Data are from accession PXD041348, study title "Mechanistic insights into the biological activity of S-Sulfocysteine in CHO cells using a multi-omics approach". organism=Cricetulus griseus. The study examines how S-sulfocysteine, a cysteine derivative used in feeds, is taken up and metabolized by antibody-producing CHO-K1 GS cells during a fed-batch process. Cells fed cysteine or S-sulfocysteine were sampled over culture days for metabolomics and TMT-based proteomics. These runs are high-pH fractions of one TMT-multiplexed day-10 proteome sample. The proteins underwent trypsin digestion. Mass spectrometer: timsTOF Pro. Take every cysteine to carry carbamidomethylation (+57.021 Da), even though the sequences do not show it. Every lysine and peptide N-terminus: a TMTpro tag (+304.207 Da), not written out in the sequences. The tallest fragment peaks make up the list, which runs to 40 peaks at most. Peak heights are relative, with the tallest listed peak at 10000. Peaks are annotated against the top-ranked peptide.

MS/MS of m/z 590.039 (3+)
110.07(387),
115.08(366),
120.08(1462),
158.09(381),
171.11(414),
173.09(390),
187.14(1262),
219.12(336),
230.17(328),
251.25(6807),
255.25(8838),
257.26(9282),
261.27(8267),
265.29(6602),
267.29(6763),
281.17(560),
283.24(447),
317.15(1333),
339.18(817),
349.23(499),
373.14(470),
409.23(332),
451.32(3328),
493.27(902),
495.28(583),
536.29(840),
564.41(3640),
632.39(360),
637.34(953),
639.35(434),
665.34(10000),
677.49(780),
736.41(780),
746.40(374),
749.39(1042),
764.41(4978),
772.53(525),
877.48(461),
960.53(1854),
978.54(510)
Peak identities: 451.32 = y1, 536.29 = b3, 564.41 = y2, 637.34 = a4, 665.34 = b4, 677.49 = y3, 736.41 = a5, 746.40 = b5-18, 764.41 = b5, 877.48 = b6, 960.53 = b7-18, 978.54 = b7
First choice: SGSEVLTLLLK
Probability correct: 99%
Also possible: none
Mods: only the fixed ones | Molecular formula: C68[13C]14H144N14[15N]4O23 | Intensity explained: 32% | Measured neutral mass: 1767.095 Da | Order not fixed by the main ion series: S1-S3